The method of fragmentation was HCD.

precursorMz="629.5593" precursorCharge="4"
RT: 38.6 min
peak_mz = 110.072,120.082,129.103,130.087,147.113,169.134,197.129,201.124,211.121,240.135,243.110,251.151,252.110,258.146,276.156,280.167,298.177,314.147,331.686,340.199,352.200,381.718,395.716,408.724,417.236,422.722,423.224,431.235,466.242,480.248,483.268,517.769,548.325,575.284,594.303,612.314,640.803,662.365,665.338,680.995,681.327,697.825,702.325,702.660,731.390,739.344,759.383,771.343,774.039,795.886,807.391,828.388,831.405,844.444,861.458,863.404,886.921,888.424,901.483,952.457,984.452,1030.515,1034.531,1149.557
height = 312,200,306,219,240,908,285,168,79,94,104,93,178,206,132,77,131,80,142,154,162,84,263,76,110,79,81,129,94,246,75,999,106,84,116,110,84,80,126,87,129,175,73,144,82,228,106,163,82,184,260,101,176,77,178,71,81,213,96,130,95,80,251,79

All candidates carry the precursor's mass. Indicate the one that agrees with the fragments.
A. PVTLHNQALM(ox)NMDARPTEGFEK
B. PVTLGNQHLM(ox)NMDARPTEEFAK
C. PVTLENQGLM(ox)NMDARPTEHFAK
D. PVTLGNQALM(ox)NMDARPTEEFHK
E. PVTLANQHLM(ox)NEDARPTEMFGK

It's A: PVTLHNQALM(ox)NMDARPTEGFEK.

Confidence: 98%
Fragment assignments: 517.769 [y9++], 169.134 [a2], 110.072 [imm H], 129.103 [y1-H2O], 197.129 [b2], 395.716 [b7++], 807.391 [y7], 1034.531 [y9], 480.248 [y4], 147.113 [y1], 739.344 [y13-CH4SO++], 130.087 [y1-NH3], 258.146 [y2-H2O], 120.082 [imm F], 252.110 [int. HN], 861.458 [b8], 831.405 [y15-CH4SO++], 697.825 [y12++], 201.124 [int. VT], 771.343 [y13++], 352.200 [int. TLH], 702.660 [y18+++ iso1], 331.686 [b6++], 276.156 [y2], 298.177 [b3], 952.457 [y17-CH4SO++], 431.235 [b8++], 548.325 [b5], 243.110 [int. NQ], 984.452 [y17++], 466.242 [int. TLHN], 251.151 [int. LH], 575.284 [y10++], 640.803 [y11++], 423.224 [y3], 314.147 [int. NQA], 662.365 [b6], 422.722 [b8-NH3++], 1149.557 [y10], 280.167 [b3-H2O], 702.325 [y18+++], 863.404 [y15++]